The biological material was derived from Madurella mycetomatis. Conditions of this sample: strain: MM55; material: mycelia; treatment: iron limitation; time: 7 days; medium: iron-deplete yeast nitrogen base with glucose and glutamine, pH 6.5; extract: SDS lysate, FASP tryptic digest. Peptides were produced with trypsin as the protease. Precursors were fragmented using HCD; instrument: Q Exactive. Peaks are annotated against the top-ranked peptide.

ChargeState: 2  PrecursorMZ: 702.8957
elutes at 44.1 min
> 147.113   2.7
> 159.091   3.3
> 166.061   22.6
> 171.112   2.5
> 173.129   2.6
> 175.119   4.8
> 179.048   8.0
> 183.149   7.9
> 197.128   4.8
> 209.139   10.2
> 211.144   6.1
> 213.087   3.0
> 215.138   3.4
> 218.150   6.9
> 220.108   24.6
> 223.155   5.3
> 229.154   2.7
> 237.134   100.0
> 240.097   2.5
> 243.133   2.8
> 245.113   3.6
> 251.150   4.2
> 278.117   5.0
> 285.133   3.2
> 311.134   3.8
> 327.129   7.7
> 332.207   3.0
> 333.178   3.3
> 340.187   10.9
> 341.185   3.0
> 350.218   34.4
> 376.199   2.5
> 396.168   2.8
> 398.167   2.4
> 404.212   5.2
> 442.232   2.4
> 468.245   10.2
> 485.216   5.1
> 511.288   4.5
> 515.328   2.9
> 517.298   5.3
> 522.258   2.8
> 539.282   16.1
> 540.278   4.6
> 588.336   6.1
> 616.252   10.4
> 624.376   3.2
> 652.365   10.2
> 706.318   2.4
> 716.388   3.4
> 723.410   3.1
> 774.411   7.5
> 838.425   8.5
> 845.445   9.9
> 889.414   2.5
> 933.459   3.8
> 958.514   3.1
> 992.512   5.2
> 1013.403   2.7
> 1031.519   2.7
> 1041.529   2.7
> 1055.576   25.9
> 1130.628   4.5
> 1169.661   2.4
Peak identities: 147.113 is y1, 183.149 is internal IP-CO, 209.139 is a2, 211.144 is internal IP, 215.138 is internal LE-CO, 218.150 is y2, 223.155 is internal HI-CO, 237.134 is b2, 243.133 is internal LE, 251.150 is internal HI, 332.207 is b3-H2O, 333.178 is y3, 340.187 is internal PLE, 350.218 is b3, 404.212 is y4, 442.232 is internal LEQA, 468.245 is internal PLEQ, 517.298 is y5, 539.282 is internal PLEQA, 588.336 is y6, 652.365 is internal PLEQAL, 716.388 is y7, 845.445 is y8, 958.514 is y9, 1055.576 is y10
Best candidate: VHIPLEQALADAK (99%)
Modifications: none | Elemental formula: C63H105N17O19 | Cleavages seen: 11 of 12 | Protein: Heat shock protein hsp88 (MMYC01_200975, A0A175WGF5) | Order not shown by the fragments: V1-H2